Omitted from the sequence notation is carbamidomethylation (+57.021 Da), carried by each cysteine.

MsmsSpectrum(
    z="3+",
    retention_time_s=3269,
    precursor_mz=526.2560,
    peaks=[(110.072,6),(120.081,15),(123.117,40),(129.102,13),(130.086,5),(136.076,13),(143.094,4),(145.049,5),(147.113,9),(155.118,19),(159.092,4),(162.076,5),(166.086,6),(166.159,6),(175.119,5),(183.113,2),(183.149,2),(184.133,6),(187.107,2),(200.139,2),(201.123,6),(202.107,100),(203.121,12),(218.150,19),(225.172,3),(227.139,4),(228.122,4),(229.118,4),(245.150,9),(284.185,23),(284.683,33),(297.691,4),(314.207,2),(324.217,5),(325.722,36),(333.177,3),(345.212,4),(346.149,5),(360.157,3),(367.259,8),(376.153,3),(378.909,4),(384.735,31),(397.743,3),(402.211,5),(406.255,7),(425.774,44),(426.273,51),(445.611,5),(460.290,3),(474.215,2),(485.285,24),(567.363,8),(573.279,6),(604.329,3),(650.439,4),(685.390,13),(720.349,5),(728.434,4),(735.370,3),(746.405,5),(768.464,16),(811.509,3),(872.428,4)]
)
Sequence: VMDLM[Oxidation]VHMATVDAK
Probability correct: 80%
Other candidates: VM[Oxidation]DLMVHMATVDAK, probability 5%
Too few site-determining ions to place the modification firmly.
Protein match: Glyceraldehyde-3-phosphate dehydrogenase (GAP, D7FSU9)
Annotation for the first candidate: y2 (218.150), y1-H2O (129.102), a2 (203.121), y1 (147.113), imm H (110.072), y2-NH3 (201.123), y1-NH3 (130.086), y8 (872.428), y6 (604.329), y7 (735.370), y3 (333.177), y2-H2O (200.139)

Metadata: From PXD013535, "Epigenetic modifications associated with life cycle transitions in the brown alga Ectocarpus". Sample species: Ectocarpus siliculosus. Recorded for this sample: strain: Ec32; material: histones from isolated nuclei; extract: acid-extracted histones, SDS-PAGE gel band, protease digest. Digestion of the proteins employed trypsin. Instrument used: Q Exactive HF-X. Fragmentation used: HCD.